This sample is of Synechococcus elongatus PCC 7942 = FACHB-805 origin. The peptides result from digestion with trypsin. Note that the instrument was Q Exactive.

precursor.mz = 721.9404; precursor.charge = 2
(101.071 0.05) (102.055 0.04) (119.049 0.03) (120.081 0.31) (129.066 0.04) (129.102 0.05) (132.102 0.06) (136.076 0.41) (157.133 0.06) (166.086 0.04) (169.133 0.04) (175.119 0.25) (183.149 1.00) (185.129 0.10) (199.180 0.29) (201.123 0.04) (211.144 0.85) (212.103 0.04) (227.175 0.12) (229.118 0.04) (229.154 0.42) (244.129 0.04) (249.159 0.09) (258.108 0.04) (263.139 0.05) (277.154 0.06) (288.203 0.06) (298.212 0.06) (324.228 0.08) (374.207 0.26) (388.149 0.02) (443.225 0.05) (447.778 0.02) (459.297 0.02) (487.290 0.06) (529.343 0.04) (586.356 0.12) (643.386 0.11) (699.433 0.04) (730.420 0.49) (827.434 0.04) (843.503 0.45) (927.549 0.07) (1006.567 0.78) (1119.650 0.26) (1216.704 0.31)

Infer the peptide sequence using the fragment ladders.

For precursor m/z 721.9404 and charge 2+: neutral mass 1441.866 Da.

y-ion series, C-terminus onward, starting at 19.018 (water plus a proton):
y1 175.119: +156.101 = R
y2 288.203: +113.084 = L/I
y4 529.343: +241.140 = a gap that could be L/I + Q
y5 643.386: +114.043 = N
y6 730.420: +87.034 = S
y7 843.503: +113.083 = L/I
y8 1006.567: +163.064 = Y
y9 1119.650: +113.083 = L/I
y10 1216.704: +97.054 = P
From the end of the y ladder to the whole peptide (MH+): 226.17 = maybe L/I + L/I

The b series goes from the N-terminus, and its starting value is a proton (1.007):
b2 227.175: +226.168 = maybe L/I + L/I
b3 324.228: +97.053 = P

Putting the steps together: [gap 226.168]PLYLSN[gap 241.140]LR. This is not a full sequence. I and L are not distinguished.

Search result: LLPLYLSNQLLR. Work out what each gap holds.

226.168: LL, 226.168 by calculation
241.140: QL, 241.143 by calculation
Calculated mass 1441.866 Da; observed 1441.866 Da.

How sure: firm, 99%
Annotated peaks: 101.071 [imm Q], 136.076 [imm Y], 175.119 [y1], 183.149 [internal LP-CO], 199.180 [a2], 201.123 [internal LS], 211.144 [internal LP], 227.175 [b2], 249.159 [internal LY-CO], 277.154 [internal LY], 288.203 [y2], 324.228 [b3], 374.207 [internal PLY], 443.225 [internal LSNQ], 487.290 [internal LPLY], 529.343 [y4], 643.386 [y5], 730.420 [y6], 843.503 [y7], 1006.567 [y8], 1119.650 [y9], 1216.704 [y10]